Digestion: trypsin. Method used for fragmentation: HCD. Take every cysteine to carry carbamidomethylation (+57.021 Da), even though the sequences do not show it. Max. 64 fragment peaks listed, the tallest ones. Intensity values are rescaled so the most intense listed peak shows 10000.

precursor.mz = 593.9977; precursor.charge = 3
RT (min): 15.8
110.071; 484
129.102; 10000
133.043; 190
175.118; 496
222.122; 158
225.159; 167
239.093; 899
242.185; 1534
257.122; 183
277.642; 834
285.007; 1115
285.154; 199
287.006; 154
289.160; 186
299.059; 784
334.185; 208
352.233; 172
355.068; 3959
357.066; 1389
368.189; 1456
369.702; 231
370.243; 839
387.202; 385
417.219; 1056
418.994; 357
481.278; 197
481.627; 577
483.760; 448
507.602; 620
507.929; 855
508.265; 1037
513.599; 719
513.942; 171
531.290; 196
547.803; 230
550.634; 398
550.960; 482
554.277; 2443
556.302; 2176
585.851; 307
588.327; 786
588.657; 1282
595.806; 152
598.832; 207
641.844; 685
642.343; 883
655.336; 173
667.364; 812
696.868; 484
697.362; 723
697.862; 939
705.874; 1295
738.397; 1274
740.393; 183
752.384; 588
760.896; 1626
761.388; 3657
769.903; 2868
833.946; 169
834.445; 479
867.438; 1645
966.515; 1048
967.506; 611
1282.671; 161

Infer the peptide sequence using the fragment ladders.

Since the precursor at m/z 593.9977 has charge 3+, its neutral mass is 1778.971 Da.

The y series is read from the C-terminus and starts from water plus a proton (19.018):
y1 175.118: +156.100 = R
y2 289.160: +114.042 = N
y3 417.219: +128.059 = Q
y4 554.277: +137.058 = H
y5 667.364: +113.087 = L/I
y6 738.397: +71.033 = A
y7 867.438: +129.041 = E
y8 966.515: +99.077 = V
y ion 1282.671: +316.156 = unidentified residues
The whole peptide (MH+) lies 497.31 above the last y ion, matching unidentified residues

Series: b; read from: N-terminus; start: a proton (1.007):
b2 242.185: +241.178 = possibly K + L/I
b3 370.243: +128.058 = Q

Given the precursor mass, the b ion at 370.243 and the y ion at 1282.671 break bonds that are 128.07 apart: Q

Result: (241.178 Da)QQ(316.156 Da)VEALHQNR, incomplete where a mass is shown. L is written for L/I.

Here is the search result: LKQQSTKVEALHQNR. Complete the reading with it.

LK weighs 241.179, for the gap of 241.178.
STK weighs 316.175, for the gap of 316.156.
The peptide's calculated mass is 1778.975 Da.

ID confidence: 99%
Peaks accounted for:
* 110.071 = immonium H
* 175.118 = y1
* 225.159 = b2-NH3
* 242.185 = b2
* 257.122 = int(QQ)
* 277.642 = y4++
* 289.160 = y2
* 334.185 = y5++
* 352.233 = b3-H2O
* 369.702 = y6++
* 370.243 = b3
* 417.219 = y3
* 481.278 = b4-NH3
* 483.760 = y8++
* 547.803 = y9++
* 554.277 = y4
* 556.302 = y14+++
* 588.327 = precursor-NH3+++
* 588.657 = precursor-NH3+++ 13C
* 641.844 = y11++
* 642.343 = y11++ 13C
* 667.364 = y5
* 696.868 = y12-H2O++
* 697.362 = y12-NH3++
* 697.862 = y12-NH3++ 13C
* 705.874 = y12++
* 738.397 = y6
* 760.896 = y13-H2O++
* 761.388 = y13-NH3++
* 769.903 = y13++
* 833.946 = y14++
* 867.438 = y7
* 966.515 = y8
* 1282.671 = y11